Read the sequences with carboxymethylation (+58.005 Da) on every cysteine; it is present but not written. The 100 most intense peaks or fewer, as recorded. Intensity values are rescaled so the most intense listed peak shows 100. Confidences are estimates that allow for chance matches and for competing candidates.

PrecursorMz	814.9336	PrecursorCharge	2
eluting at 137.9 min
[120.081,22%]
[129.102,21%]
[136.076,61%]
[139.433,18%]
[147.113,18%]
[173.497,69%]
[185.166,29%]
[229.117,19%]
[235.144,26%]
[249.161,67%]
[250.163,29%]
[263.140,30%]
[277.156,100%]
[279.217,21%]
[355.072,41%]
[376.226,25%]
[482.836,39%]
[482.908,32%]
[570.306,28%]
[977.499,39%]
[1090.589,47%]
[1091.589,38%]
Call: LYVYINELCTVLK (prob. 0.90)
Modified residues: only the fixed ones
Chemical formula: C76H121N15O22S
Precursor mass error: -0.3 ppm
Share of listed intensity explained: 58%
Backbone bonds with an ion: 5 of 12
From protein: Death domain-associated protein 6 (DAXX, Q9UER7)
Residues whose order the peaks leave open: L1-Y2, N6-L12
Fragment annotation:
  147.113 y1+
  977.499 y8+
  1090.589 y9+
  277.156 b2+
  376.226 b3+
  129.102 y1-H2O+
  249.161 a2+
  235.144 int. YV-CO
  263.140 int. YV
  136.076 immonium Y
  1091.589 y9+ 13C

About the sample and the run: In terms of species, the sample is from Homo sapiens. Sample conditions: material: immortalized podocytes, streptavidin pulldown; treatment: BioID bait Cdc42; genotype: wild type. The protease used was trypsin. What were the spectra measured on? Orbitrap Fusion.